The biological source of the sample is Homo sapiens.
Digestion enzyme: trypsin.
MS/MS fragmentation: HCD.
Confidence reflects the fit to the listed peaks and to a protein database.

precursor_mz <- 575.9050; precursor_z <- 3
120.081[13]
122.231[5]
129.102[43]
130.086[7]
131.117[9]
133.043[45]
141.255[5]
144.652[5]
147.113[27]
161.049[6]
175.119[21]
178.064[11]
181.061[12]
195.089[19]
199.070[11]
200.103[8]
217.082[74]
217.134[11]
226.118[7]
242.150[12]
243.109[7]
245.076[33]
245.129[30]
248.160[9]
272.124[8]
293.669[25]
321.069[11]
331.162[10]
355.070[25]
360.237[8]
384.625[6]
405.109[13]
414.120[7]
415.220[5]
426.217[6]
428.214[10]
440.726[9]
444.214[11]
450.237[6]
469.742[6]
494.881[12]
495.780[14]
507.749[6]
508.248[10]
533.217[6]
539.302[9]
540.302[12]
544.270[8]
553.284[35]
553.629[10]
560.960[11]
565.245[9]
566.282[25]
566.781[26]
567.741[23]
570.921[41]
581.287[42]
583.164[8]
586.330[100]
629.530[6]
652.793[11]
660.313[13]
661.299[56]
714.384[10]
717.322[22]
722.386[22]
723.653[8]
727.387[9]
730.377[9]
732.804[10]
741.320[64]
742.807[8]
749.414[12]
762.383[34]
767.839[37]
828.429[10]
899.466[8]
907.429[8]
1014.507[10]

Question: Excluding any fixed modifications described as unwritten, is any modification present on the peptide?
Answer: Yes, the following: carbamidomethylation on C3 and carbamidomethylation on C4.

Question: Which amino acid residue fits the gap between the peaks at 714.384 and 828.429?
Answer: Observed 114.045, residue mass 114.043, matched to asparagine (N).

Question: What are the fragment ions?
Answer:
147.113  y1
360.237  y3
586.330  y5
293.669  y5++
714.384  y6
828.429  y7
899.466  y8
450.237  y8++
1014.507  y9
507.749  y9++
581.287  y10++
661.299  y11++
741.320  y12++
245.076  b2
405.109  b3
129.102  y1-H2O
130.086  y1-NH3
652.793  y11-NH3++
732.804  y12-NH3++
217.082  a2
583.164  internal-C(+57.02)C(+57.02)FD
120.081  imm F
133.043  imm C(cam)

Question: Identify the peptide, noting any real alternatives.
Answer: DEC(+57.02)C(+57.02)FDANQPEGRK - secure, 99%

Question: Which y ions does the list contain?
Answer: y1, y3, y5, y6, y7, y8, y9, y10, y11 and y12.

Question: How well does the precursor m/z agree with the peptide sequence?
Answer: Error in ppm: +2.8 (calculated m/z 575.9034).

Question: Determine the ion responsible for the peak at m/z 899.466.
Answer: m/z: 899.466 | Ion: y8 | Description: the last 8 residues (ANQPEGRK), charge 1+